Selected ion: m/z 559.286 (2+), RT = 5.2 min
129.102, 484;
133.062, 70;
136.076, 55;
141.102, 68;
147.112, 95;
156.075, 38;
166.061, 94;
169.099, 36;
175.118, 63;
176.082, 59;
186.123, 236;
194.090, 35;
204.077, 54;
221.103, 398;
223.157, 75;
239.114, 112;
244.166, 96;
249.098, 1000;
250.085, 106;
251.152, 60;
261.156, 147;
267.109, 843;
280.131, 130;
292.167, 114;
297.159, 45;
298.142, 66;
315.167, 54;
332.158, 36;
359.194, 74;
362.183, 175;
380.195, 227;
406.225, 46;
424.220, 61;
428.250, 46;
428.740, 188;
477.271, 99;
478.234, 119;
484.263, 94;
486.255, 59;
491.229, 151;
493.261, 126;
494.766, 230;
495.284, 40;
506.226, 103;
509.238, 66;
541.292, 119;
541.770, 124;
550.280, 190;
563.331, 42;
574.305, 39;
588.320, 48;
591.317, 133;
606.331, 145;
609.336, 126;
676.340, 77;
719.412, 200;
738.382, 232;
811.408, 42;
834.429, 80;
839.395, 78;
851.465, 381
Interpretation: EHIEK[Carbamidomethyl]YKN - probable
Formula: C49H76N14O16; Monoisotopic mass: 1116.5564 Da; Matched intensity: 60%; Backbone bonds with an ion: 7 of 7; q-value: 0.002; Taxon: Mus musculus; Residues whose order the peaks leave open: none
Identified fragments:
129.102, 484 n/a;
133.062, 70 y1;
136.076, 55 Imm-Y;
141.102, 68 n/a;
147.112, 95 n/a;
156.075, 38 n/a;
166.061, 94 n/a;
169.099, 36 n/a;
175.118, 63 n/a;
176.082, 59 n/a;
186.123, 236 n/a;
194.090, 35 n/a;
204.077, 54 n/a;
221.103, 398 n/a;
223.157, 75 HI-CO internal;
239.114, 112 a2;
244.166, 96 n/a;
249.098, 1000 b2-H2O;
250.085, 106 n/a;
251.152, 60 HI internal;
261.156, 147 y2;
267.109, 843 b2;
280.131, 130 n/a;
292.167, 114 YK internal;
297.159, 45 EK[Carbamidomethyl]-H2O internal;
298.142, 66 n/a;
315.167, 54 EK[Carbamidomethyl] internal;
332.158, 36 n/a;
359.194, 74 n/a;
362.183, 175 b3-H2O;
380.195, 227 b3;
406.225, 46 n/a;
424.220, 61 y3;
428.250, 46 IEK[Carbamidomethyl] internal;
428.740, 188 n/a;
477.271, 99 n/a;
478.234, 119 EK[Carbamidomethyl]Y internal;
484.263, 94 n/a;
486.255, 59 y7-NH3++;
491.229, 151 b4-H2O;
493.261, 126 b7++;
494.766, 230 y7++;
495.284, 40 n/a;
506.226, 103 n/a;
509.238, 66 b4;
541.292, 119 n/a;
541.770, 124 n/a;
550.280, 190 p-H2O++;
563.331, 42 n/a;
574.305, 39 n/a;
588.320, 48 n/a;
591.317, 133 IEK[Carbamidomethyl]Y internal;
606.331, 145 EK[Carbamidomethyl]YK internal;
609.336, 126 y4;
676.340, 77 b5-H2O;
719.412, 200 n/a;
738.382, 232 y5;
811.408, 42 n/a;
834.429, 80 y6-NH3;
839.395, 78 n/a;
851.465, 381 y6

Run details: Species sampled: Mus musculus. The study asks how amino acids regulate ammonia removal and shows that SIRT4 removes lysine carbamylation from ornithine transcarbamylase (OTC K307) to inactivate it. These two runs are carbamyl-lysine-enriched peptide analyses of mouse liver, used to screen for carbamylated proteins. Sample details: material: liver; extract: carbamyl-lysine peptide immunoenrichment. Proteolysis was carried out with trypsin. The peptide ions were fragmented by HCD; the mass spectrometer was Orbitrap Fusion Lumos.